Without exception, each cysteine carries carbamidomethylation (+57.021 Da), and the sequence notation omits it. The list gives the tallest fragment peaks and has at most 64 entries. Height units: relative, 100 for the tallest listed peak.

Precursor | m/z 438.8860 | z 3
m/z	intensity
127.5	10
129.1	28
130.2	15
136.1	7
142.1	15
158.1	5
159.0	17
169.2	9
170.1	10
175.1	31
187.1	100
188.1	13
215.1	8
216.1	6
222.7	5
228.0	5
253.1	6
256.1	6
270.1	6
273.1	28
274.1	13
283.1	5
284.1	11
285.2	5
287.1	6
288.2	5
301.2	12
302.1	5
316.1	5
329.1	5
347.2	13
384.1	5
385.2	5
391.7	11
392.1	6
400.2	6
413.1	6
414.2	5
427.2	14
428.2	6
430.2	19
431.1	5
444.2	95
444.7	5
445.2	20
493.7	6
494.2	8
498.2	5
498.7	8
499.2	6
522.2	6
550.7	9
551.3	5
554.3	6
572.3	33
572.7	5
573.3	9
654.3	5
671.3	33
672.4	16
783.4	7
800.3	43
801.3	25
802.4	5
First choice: DVNWEVKPGDR
ID confidence: secure
Alternative assignments: -
PTMs: none
Elemental formula: C57H87N17O19
Monoisotopic mass: 1313.6364 Da
Precursor mass error: -0.2 ppm
Matched intensity: 59%
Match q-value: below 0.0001
Organism: Trichodesmium erythraeum
Neutral mass: 1313.636 Da
Order not fixed by the main ion series: D1-V2, G9-D10
Fragment matches: 175.1 [y1]; 347.2 [y3]; 444.2 [y4]; 572.3 [y5]; 671.3 [y6]; 800.3 [y7]; 494.2 [y8^2]; 550.7 [y9^2]; 215.1 [b2]; 158.1 [y1-NH3]; 273.1 [y2-NH3]; 654.3 [y6-NH3]; 783.4 [y7-NH3]; 391.7 [y7-H2O^2]; 187.1 [a2]; 301.2 [a3]; 427.2 [y4-NH3 or b7-H2O^2]; 159.0 [imm(W)]; 672.4 [y6 iso1]; 801.3 [y7 iso1]

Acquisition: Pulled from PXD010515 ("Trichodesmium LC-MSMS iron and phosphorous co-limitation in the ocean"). Organism of origin: Trichodesmium erythraeum IMS101. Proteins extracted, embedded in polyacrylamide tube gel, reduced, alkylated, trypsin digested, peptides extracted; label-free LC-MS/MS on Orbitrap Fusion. Recorded for this sample: strain: IMS101. Enzyme: trypsin. The instrument used was Orbitrap Fusion. Fragment masses are of low resolution, good to about 0.5 m/z.